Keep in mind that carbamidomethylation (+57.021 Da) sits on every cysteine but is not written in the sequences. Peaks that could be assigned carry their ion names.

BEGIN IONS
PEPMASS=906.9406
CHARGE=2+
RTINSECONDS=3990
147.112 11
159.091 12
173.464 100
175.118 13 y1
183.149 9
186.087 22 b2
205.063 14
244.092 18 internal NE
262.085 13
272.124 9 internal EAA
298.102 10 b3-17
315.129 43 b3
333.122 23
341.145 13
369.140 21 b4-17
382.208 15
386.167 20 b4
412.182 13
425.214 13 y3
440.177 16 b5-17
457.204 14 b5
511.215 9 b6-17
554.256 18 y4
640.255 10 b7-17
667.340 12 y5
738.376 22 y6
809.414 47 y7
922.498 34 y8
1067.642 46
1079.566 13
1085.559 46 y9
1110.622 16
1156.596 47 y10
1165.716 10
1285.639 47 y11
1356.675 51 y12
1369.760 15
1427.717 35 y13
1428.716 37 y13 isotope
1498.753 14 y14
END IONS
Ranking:
1) ANEAAAEAYIAALEYSR [98%]
PTMs: none | Elemental formula: C79H121N21O28 | Theoretical neutral mass: 1811.8690 Da | Neutral mass: 1811.867 Da | Order not shown by the fragments: A1-N2, Y15-S16

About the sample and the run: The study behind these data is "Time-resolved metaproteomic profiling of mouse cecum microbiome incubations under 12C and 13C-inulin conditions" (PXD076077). Proteolysis: trypsin. The mass spectrometer used was Orbitrap Fusion, with HCD as the fragmentation method.